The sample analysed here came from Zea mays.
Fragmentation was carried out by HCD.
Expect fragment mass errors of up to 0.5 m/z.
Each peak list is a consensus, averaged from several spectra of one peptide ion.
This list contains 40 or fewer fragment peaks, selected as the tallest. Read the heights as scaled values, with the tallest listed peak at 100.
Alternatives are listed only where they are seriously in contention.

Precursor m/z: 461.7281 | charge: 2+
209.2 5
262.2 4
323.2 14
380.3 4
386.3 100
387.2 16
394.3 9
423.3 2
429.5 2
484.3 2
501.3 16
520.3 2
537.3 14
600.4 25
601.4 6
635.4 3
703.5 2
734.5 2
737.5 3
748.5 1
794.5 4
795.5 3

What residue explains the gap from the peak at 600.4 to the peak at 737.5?
Gap 137.1: histidine (H), residue mass 137.1.

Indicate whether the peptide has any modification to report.
No modifications to list.

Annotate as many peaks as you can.
y3 386.3; y4 501.3; y5 600.4; y6 737.5; y7 794.5; b4 323.2; b6 537.3; b8 748.5; y4-NH3 484.3; a5 394.3; y3 13C 387.2; y5 13C 601.4

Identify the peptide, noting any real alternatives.
GAGHVDPNR [0.99]

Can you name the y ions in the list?
y3, y4, y5, y6 and y7.

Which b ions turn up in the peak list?
b4, b6 and b8.

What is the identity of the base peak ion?
The signal at m/z 386.3 corresponds to y3, namely the last 3 residues (PNR), charge 1+.